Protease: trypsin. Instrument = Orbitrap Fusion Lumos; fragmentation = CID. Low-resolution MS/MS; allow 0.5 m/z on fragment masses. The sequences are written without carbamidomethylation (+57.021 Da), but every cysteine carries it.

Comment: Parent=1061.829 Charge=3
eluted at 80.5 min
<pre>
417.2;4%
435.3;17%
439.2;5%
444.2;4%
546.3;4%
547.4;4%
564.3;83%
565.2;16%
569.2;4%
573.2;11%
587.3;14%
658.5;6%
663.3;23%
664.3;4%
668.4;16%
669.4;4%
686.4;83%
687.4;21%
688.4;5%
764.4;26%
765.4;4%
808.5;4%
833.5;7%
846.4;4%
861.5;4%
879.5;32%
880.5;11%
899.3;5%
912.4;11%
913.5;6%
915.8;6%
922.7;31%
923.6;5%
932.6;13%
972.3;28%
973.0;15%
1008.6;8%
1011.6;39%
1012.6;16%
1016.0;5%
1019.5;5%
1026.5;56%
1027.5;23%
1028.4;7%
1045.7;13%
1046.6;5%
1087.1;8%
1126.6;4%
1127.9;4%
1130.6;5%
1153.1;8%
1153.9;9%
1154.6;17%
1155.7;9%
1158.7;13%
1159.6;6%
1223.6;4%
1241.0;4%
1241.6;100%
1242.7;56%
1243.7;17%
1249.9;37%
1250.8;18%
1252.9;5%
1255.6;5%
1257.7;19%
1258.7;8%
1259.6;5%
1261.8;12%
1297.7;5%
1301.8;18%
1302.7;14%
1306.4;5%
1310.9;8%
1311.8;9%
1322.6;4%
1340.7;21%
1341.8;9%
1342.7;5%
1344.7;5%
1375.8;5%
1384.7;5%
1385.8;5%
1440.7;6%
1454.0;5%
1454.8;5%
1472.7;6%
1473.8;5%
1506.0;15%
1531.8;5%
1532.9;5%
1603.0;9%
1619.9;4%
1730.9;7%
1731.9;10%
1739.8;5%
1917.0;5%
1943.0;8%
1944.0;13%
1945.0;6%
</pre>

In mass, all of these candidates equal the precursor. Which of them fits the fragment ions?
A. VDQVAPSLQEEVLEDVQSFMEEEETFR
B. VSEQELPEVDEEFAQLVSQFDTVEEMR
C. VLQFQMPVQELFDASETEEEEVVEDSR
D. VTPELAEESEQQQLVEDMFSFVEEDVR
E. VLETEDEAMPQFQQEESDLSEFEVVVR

Choice B (VSEQELPEVDEEFAQLVSQFDTVEEMR). How many b and y ions does each candidate match? 2 for A, 25 for B, 3 for C, 6 for D and 5 for E.

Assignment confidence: 99%
Peaks accounted for: y3 = 435.3 | y4 = 564.3 | y5 = 663.3 | y6 = 764.4 | y7 = 879.5 | y8 = 1026.5 | y9 = 1154.6 | y10 = 1241.6 | y11 = 1340.7 | y18^2 = 1087.1 | y21^2 = 1249.9 | y22^2 = 1306.4 | b4 = 444.2 | b5 = 573.2 | b6 = 686.4 | b8 = 912.4 | b9 = 1011.6 | b10 = 1126.6 | b11 = 1255.6 | b12 = 1384.7 | b13 = 1531.8 | b15 = 1730.9 | b16^2 = 922.7 | b17 = 1943.0 | b17^2 = 972.3 | b20^2 = 1153.1 | b23^2 = 1310.9 | y3-H2O = 417.2 | y4-H2O = 546.3 | y7-H2O = 861.5 | y8-H2O = 1008.6 | y10-H2O = 1223.6 | y11-H2O = 1322.6 | b6-H2O = 668.4 | b23-H2O^2 = 1301.8 | y4 iso1 = 565.2 | y5 iso1 = 664.3 | b6 iso1 = 687.4 | y7 iso1 = 880.5 | b9 iso1 = 1012.6 | y8 iso1 = 1027.5 | y9 iso1 = 1155.7 | y10 iso1 = 1242.7 | y11 iso1 = 1341.8 | b13 iso1 = 1532.9